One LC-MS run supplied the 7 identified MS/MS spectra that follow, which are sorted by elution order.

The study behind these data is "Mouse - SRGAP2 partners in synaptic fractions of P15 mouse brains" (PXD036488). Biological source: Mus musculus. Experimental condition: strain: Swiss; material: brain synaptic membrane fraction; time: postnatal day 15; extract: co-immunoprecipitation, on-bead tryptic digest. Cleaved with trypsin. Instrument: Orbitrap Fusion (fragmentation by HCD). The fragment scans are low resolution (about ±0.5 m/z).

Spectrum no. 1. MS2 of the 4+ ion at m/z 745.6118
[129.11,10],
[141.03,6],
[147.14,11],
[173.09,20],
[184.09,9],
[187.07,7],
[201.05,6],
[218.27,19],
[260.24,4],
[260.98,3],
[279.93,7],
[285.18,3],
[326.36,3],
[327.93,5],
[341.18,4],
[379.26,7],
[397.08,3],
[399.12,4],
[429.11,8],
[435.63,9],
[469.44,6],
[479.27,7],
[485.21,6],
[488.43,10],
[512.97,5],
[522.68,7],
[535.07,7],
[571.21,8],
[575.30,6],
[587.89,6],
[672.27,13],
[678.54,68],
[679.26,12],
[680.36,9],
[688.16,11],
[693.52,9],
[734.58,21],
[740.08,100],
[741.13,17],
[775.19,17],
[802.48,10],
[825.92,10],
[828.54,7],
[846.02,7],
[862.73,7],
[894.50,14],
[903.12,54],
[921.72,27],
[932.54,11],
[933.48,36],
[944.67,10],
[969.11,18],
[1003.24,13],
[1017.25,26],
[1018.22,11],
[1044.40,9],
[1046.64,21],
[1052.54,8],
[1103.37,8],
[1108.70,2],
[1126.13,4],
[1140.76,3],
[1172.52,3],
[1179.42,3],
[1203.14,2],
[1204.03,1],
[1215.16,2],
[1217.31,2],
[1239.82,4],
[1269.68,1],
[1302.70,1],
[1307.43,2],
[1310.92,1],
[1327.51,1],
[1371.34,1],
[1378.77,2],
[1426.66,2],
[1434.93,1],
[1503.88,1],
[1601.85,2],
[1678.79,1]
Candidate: RQNSSDSISSLNSITSHSSIGSSKDADAK (confident)
Chemical formula: C118H199N39O51
Mass error: +0.1 ppm
Protein match: Neuron navigator 1 (Nav1, Q8CH77)
Location: 1176-1204
Order not fixed by the main ion series: R1-Q2, S4-D6, S10-L11, I14-S16, H17-S22, S23-K24, D25-D27
Peak identities: 147.14 [y1], 218.27 [y2], 260.24 [y5²⁺], 734.58 [y7], 1302.70 [y13], 802.48 [y16²⁺], 846.02 [y17²⁺], 903.12 [y18²⁺], 1003.24 [y20²⁺], 1046.64 [y21²⁺], 1103.37 [y22²⁺], 285.18 [b2], 399.12 [b3], 688.16 [b6], 775.19 [b7], 488.43 [b9²⁺], 921.72 [b27³⁺], 201.05 [y2-NH3], 1044.40 [b10-H2O], 129.11 [a1 or y1-H2O]

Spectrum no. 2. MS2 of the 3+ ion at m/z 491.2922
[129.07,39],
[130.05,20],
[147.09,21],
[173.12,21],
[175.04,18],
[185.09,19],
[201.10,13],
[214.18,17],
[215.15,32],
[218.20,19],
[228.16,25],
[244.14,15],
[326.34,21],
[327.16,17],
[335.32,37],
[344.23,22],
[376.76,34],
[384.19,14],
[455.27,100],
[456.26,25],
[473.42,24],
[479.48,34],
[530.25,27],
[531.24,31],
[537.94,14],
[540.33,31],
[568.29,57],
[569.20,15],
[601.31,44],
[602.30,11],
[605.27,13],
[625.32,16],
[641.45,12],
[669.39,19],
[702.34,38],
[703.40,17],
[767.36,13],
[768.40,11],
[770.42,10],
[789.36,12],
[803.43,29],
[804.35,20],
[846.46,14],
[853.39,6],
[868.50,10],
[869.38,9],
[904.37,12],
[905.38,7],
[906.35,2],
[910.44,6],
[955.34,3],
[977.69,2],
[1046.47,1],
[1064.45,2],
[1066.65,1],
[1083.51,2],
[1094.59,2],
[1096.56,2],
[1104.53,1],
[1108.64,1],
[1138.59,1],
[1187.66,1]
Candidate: RGLQITTTAAQIAK (confident)
Chemical formula: C63H114N20O20
Mass error: +2.0 ppm
Protein match: Adenomatous polyposis coli protein (Apc, Q61315)
Location: 874-887
Order not fixed by the main ion series: R1-G2, L3-Q4, A10-I12
Peak identities: 147.09 [y1], 218.20 [y2], 530.25 [y5], 601.31 [y6], 702.34 [y7], 803.43 [y8], 904.37 [y9], 214.18 [b2], 455.27 [b4], 228.16 [b4²⁺], 568.29 [b5], 669.39 [b6], 335.32 [b6²⁺], 770.42 [b7], 201.10 [y2-NH3], 376.76 [b7-H2O²⁺], 853.39 [b8-H2O], 540.33 [a5], 129.07 [a1 or y1-H2O], 456.26 [b4 M+1], 569.20 [b5 M+1], 602.30 [y6 M+1], 703.40 [y7 M+1], 905.38 [y9 M+1]

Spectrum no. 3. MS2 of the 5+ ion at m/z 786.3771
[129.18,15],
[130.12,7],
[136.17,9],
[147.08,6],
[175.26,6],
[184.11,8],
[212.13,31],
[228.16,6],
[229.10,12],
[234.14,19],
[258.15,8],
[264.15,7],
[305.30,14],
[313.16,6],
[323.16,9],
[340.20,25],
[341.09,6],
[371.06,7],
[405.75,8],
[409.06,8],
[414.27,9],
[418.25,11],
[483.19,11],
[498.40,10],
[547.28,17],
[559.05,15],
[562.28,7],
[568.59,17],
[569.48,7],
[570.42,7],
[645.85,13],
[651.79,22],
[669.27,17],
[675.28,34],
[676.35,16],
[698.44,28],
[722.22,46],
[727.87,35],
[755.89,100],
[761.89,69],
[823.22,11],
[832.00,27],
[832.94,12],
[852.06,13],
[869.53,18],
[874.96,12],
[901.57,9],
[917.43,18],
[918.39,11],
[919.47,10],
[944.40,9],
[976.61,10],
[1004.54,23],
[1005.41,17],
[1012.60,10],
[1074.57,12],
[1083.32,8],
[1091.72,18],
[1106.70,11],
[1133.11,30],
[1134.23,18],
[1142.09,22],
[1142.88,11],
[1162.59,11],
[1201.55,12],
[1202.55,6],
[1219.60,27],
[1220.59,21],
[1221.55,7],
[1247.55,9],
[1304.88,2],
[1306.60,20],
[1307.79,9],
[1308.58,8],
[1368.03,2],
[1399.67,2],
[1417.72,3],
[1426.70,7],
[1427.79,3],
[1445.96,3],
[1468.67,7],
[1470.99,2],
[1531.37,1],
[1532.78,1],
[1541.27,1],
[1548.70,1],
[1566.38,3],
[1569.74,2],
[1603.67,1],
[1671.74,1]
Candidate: SRLYPQAQHSHYPHYSASATPNQSGGTSEIQELASK (confident)
Chemical formula: C169H255N51O58
Mass error: -2.1 ppm
Protein match: Purine-rich element-binding protein gamma (Purg, Q8R4E6)
Location: 31-66
Order not fixed by the main ion series: S1-Y12, P13-H14, Y15-A17, S18-A19, G26-T27, E29-I30
Peak identities: 147.08 [y1], 234.14 [y2], 305.30 [y3], 418.25 [y4], 547.28 [y5], 675.28 [y6], 917.43 [y8], 1004.54 [y9], 1162.59 [y11], 1219.60 [y12], 1306.60 [y13], 1548.70 [y15], 1468.67 [b12], 852.06 [b14²⁺], 1012.60 [b17²⁺], 1091.72 [b19²⁺], 727.87 [b19³⁺], 1142.09 [b20²⁺], 761.89 [b20³⁺], 1247.55 [b22²⁺], 129.18 [y1-H2O], 1201.55 [y12-H2O], 1417.72 [y14-NH3], 340.20 [b3-NH3], 1133.11 [b20-H2O²⁺], 755.89 [b20-H2O³⁺], 136.17 [imm(Y)], 676.35 [y6 M+1], 918.39 [y8 M+1], 1005.41 [y9 M+1], 1220.59 [y12 M+1], 1307.79 [y13 M+1]

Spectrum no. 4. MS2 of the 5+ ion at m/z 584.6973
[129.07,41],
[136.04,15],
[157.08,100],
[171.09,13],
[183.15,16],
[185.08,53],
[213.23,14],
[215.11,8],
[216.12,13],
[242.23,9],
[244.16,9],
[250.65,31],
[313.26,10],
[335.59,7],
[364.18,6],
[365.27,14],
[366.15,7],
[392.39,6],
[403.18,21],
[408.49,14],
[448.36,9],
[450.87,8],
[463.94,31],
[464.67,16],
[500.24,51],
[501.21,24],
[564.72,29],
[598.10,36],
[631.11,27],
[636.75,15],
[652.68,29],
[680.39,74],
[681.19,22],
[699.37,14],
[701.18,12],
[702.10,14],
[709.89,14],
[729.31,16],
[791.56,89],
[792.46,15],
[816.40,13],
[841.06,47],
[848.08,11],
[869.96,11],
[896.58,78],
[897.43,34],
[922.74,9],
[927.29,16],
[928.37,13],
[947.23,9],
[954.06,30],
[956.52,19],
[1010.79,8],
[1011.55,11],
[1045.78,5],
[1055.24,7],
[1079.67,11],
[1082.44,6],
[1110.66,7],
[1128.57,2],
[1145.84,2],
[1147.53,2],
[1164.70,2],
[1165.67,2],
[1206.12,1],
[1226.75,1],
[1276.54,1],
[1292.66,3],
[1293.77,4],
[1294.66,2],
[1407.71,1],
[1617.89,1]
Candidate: ALQSPEHHIDPIYEDRVYQKPPMR (confident)
Chemical formula: C130H199N37O38S
Mass error: +0.1 ppm
Protein match: Catenin delta-2 (Ctnnd2, O35927)
Location: 409-432
Order not fixed by the main ion series: A1-L2, P5-H8, E14-Y18, Q19-K20, P22-R24
Peak identities: 403.18 [y3], 500.24 [y4], 250.65 [y4²⁺], 709.89 [y11²⁺], 791.56 [y12²⁺], 848.08 [y13²⁺], 896.58 [y14²⁺], 598.10 [y14³⁺], 954.06 [y15²⁺], 1010.79 [y16²⁺], 841.06 [y20³⁺], 869.96 [y21³⁺], 185.08 [b2], 313.26 [b3], 450.87 [b8²⁺], 1128.57 [b10], 564.72 [b10²⁺], 1082.44 [b18²⁺], 1110.66 [b10-H2O], 157.08 [a2 or y1-H2O], 136.04 [imm(Y)]

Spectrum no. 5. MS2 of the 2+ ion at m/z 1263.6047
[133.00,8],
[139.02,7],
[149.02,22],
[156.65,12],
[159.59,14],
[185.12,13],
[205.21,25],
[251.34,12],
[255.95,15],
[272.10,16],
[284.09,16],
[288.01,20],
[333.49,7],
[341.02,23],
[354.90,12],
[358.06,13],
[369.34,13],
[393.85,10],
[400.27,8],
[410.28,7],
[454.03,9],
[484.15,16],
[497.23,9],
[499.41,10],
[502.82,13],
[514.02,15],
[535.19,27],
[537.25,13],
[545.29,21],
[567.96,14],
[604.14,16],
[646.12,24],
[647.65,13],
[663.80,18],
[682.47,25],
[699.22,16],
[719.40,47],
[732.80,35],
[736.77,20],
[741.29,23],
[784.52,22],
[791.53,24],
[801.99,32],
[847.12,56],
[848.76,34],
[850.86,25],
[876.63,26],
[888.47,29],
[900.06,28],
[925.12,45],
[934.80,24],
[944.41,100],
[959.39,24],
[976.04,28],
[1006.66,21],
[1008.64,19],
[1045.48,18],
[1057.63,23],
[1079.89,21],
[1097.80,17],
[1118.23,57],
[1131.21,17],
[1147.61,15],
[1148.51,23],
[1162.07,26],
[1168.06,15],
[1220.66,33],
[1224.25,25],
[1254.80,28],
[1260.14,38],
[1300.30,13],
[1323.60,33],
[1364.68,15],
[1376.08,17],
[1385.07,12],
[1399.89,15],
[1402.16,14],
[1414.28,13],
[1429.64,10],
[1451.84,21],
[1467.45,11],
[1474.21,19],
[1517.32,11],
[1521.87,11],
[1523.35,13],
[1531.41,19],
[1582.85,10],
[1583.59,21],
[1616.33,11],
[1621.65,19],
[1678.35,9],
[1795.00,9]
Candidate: GFSPGEGTSEGNSVYLPKPSTSEAK (fairly confident)
Chemical formula: C109H168N28O41
Mass error: +1.1 ppm
Protein match: Microtubule-associated tumor suppressor candidate 2 homolog (Mtus2, Q3UHD3)
Location: 221-245
Order not fixed by the main ion series: G1-F2, P4-V14, P19-S20, T21-K25
Peak identities: 535.19 [y5], 719.40 [y7], 847.12 [y8], 944.41 [y9], 1057.63 [y10], 1220.66 [y11], 1118.23 [y22²⁺], 205.21 [b2], 1582.85 [b16], 604.14 [a7 or y6-H2O], 1254.80 [parent-H2O²⁺]

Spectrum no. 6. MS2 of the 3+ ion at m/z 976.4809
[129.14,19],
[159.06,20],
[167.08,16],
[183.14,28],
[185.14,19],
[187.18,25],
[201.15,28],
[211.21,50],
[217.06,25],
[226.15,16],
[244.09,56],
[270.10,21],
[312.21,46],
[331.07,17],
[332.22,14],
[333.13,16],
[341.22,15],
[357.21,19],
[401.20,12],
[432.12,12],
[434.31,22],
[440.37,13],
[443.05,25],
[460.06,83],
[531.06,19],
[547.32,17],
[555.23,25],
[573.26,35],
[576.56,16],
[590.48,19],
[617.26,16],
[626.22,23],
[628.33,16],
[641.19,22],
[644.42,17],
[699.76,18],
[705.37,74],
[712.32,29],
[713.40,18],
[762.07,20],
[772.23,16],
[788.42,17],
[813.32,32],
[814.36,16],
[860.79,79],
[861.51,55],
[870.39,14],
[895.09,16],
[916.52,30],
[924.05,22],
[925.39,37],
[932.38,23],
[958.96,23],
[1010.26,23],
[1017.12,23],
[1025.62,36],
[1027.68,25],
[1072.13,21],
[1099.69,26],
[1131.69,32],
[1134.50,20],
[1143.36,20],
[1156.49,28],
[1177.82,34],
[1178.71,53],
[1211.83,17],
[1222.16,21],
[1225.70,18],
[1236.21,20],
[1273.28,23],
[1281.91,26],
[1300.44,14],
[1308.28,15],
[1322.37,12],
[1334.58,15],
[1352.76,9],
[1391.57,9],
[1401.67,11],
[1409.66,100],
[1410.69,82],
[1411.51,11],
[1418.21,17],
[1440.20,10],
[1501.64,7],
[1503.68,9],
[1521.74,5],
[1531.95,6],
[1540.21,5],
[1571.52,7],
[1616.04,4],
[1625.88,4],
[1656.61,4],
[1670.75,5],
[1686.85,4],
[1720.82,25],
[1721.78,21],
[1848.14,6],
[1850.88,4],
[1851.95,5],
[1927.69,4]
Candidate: SENEIASFSLEPTLPGVESQHQITEGK (confident)
Chemical formula: C126H199N33O47
Mass error: +0.4 ppm
Protein match: HECT-type E3 ubiquitin transferase (Herc1, E9PZP8)
Location: 2457-2483
Order not fixed by the main ion series: S1-E2, A6-F8, S9-L10, P12-L14, P15-G16, E18-Q22, E25-K27
Peak identities: 333.13 [y3], 167.08 [y3²⁺], 434.31 [y4], 547.32 [y5], 1156.49 [y10], 628.33 [y11²⁺], 1409.66 [y13], 705.37 [y13²⁺], 1720.82 [y16], 860.79 [y16²⁺], 925.39 [y17²⁺], 1025.62 [y19²⁺], 1177.82 [y22²⁺], 217.06 [b2], 331.07 [b3], 460.06 [b4], 573.26 [b5], 129.14 [y1-H2O], 916.52 [y17-H2O²⁺], 1225.70 [y23-H2O²⁺], 443.05 [b4-NH3], 555.23 [b5-H2O], 626.22 [b6-H2O], 1501.64 [b14-NH3], 432.12 [a4], 762.07 [y14²⁺ or y21³⁺], 1391.57 [b26²⁺ or y13-H2O], 1410.69 [y13 M+1], 1721.78 [y16 M+1]

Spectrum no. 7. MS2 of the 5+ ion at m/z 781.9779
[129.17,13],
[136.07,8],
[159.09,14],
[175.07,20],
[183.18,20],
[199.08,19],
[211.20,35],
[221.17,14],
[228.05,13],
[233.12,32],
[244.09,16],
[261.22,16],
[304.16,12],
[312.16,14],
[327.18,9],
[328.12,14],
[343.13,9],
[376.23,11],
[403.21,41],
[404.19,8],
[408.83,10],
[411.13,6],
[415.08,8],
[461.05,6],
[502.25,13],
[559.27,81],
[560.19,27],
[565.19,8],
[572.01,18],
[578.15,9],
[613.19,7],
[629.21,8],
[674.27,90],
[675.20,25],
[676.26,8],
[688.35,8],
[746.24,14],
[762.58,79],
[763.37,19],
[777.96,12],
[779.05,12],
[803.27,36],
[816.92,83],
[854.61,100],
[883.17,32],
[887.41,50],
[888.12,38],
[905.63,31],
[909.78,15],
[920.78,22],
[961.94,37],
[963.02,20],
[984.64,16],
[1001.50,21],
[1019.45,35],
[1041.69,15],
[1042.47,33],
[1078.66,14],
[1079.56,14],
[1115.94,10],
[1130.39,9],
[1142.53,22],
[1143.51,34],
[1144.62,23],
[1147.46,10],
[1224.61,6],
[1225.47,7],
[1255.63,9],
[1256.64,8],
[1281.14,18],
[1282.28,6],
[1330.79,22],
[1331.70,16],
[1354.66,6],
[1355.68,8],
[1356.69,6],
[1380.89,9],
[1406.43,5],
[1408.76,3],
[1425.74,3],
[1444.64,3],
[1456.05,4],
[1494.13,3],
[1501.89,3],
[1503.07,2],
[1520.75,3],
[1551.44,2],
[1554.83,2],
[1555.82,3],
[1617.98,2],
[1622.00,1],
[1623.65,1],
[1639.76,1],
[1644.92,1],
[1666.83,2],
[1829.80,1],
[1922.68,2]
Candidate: ASDDWWEGRHNGIDGLIPHQYIVVQDTEDGVVER (confident)
Chemical formula: C171H253N49O57
Mass error: +3.2 ppm
Protein match: SLIT-ROBO Rho GTPase-activating protein 2 (Srgap2, Q91Z67)
Location: 761-794
Order not fixed by the main ion series: A1-N11, G12-L16, P18-Q20
Peak identities: 175.07 [y1], 304.16 [y2], 403.21 [y3], 502.25 [y4], 559.27 [y5], 674.27 [y6], 803.27 [y7], 1019.45 [y9], 1147.46 [y10], 1354.66 [b11], 905.63 [b16²⁺], 961.94 [b17²⁺], 1143.51 [b20²⁺], 1224.61 [b21²⁺], 816.92 [b21³⁺], 1281.14 [b22²⁺], 854.61 [b22³⁺], 1330.79 [b23²⁺], 920.78 [b24³⁺], 1444.64 [b25²⁺], 1501.89 [b26²⁺], 1130.39 [y10-NH3], 762.58 [b20³⁺ or b13²⁺], 887.41 [b23³⁺ or y8-NH3], 136.07 [imm(Y)], 404.19 [y3 M+1], 560.19 [y5 M+1], 675.20 [y6 M+1]